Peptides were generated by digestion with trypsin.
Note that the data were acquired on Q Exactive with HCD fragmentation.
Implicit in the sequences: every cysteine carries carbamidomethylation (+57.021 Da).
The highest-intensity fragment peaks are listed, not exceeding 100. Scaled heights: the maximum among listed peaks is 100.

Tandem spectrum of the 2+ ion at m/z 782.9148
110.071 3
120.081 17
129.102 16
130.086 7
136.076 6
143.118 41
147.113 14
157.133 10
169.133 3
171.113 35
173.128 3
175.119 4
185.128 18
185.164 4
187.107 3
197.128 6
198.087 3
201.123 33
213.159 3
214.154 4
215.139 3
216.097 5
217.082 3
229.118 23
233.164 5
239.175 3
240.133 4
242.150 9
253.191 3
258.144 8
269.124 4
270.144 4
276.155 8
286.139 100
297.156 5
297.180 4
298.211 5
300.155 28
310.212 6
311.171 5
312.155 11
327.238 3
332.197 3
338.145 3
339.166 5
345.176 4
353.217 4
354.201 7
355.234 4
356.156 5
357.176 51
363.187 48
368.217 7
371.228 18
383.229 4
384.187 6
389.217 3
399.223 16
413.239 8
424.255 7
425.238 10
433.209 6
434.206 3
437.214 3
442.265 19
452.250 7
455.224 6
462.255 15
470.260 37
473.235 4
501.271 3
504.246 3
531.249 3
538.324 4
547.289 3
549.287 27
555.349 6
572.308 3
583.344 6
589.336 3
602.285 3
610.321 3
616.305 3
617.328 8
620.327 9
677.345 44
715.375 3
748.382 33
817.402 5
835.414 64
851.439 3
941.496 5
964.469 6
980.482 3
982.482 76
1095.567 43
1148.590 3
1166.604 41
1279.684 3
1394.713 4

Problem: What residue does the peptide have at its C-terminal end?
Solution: K, lysine.

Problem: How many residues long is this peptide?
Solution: The peptide has 16 residues.

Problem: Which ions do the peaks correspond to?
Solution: Imm-F 120.08; y1-H2O 129.10; y1-NH3 130.09; a2 143.12; y1 147.11; int IA-CO 157.13; b2 171.11; int IA 185.13; int SV 187.11; int SAG-H2O 198.09; int ID-CO 201.12; int SAG 216.10; int SE 217.08; int ID 229.12; a3 258.14; y2 276.16; b3 286.14; int IAL 298.21; int DIA 300.16; int ALF 332.20; y3-H2O 345.18; y3 363.19; a4 371.23; b4 399.22; int IDIA 413.24; a5 442.27; b5-H2O 452.25; y4 462.26; b5 470.26; y5 549.29; a6 555.35; b6 583.34; y6 620.33; y7 677.35; y8 748.38; y9-H2O 817.40; y9 835.41; y10-H2O 964.47; y10 982.48; y11 1095.57; y12-H2O 1148.59; y12 1166.60; y13 1279.68; y14 1394.71

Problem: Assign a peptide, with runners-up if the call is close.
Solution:
#1 GIDIALFSAGASVSEK [very strong]

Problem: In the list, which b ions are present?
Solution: b2, b3, b4, b5 and b6.

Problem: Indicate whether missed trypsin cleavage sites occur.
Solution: Missed sites: 0.

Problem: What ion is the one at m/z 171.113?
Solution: The peak at m/z 171.113 comes from b2, that is, the first 2 residues (GI), charge 1+.